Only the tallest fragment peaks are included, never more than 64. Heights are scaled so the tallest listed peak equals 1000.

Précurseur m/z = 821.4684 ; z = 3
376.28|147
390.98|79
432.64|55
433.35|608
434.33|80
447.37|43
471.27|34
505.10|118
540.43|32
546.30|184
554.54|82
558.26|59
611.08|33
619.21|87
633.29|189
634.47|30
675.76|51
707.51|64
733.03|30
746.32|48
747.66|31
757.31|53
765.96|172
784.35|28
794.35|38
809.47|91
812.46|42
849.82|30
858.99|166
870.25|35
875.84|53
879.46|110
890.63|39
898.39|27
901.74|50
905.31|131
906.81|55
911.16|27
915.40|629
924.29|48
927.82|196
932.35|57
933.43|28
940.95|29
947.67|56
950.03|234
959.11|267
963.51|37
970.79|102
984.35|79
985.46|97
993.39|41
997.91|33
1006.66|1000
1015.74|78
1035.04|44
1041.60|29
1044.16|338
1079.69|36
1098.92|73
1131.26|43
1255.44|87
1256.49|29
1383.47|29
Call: (+229.16)-QLSPESLGTLQFGELSLGK(+229.16)
Match probability: 99%
Alternatives: none
PTMs: a TMT 6/10/11-plex tag on the N-terminus and a TMT 6/10/11-plex tag on K19 | Matched intensity: 67% | Protein: Microtubule-associated protein 1A (Map1a, Q9QYR6) | Location: 1203-1221 | Organism: Mus musculus | Residues the ladder does not order: Q1-L2, P4-E5, S6-L7, T9-L10
Marked peaks: y1 at 376.28 | y2 at 433.35 | y2 13C at 434.33 | b2 at 471.27 | y3 at 546.30 | b3 at 558.26 | b10-H2O(2+) at 619.21 | y4 at 633.29 | y4 13C at 634.47 | y5 at 746.32 | b12(2+) at 765.96 | b5 at 784.35 | b13(2+) at 794.35 | b14(2+) at 858.99 | b15(2+) at 915.40 | y7 at 932.35 | y7 13C at 933.43 | b16-H2O(2+) at 950.03 | b16(2+) at 959.11 | b7 at 984.35 | b17-H2O(2+) at 1006.66 | b8 at 1041.60 | b18(2+) at 1044.16 | y8 at 1079.69 | b10 at 1255.44 | b10 13C at 1256.49

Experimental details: The material is from Mus musculus. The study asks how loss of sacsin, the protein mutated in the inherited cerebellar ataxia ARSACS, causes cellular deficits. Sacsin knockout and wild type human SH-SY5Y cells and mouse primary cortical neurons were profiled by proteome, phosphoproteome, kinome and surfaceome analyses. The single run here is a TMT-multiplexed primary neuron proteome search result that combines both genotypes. The sample was digested using trypsin. Fragmentation: CID. Fragment m/z values are accurate only to about 0.5.